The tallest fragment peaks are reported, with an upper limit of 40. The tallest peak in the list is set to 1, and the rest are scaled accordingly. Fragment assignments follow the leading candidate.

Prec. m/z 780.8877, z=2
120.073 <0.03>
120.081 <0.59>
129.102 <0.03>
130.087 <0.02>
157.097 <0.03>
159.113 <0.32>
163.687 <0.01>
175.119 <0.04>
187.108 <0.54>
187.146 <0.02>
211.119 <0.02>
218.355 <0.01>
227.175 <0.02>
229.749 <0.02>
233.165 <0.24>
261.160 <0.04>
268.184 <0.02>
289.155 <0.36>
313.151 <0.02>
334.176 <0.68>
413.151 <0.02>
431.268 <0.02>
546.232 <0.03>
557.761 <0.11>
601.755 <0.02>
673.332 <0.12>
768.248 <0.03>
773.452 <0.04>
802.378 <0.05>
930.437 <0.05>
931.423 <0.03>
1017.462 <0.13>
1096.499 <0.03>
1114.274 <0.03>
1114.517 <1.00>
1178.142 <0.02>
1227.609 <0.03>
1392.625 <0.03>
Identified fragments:
mz,ion
1114.517,y9
334.176,b3
120.081,Imm-F
187.108,b2
159.113,a2
233.165,int(FI-CO)
1017.462,y8
673.332,y5
557.761,y9^2
802.378,y6
930.437,y7
175.119,y1
261.160,int(FI)
1096.499,y9-H2O
1227.609,y10
313.151,int(PSQ)
First choice: SVFIPSQEFSTYR
ID confidence: near certain, 99%
Mods: none
Cleavages seen: 8 of 12
Protein: Mitochondrial adenyl nucleotide antiporter SLC25A25 (SLC25A25, Q6KCM7)
Residues: 37-49
Taxon: Homo sapiens
Precursor neutral mass: 1559.761 Da
Stretches of unproven order: S1-V2, F9-Y12

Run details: Sample source (organism): Homo sapiens. The technique used to fragment the peptides was HCD.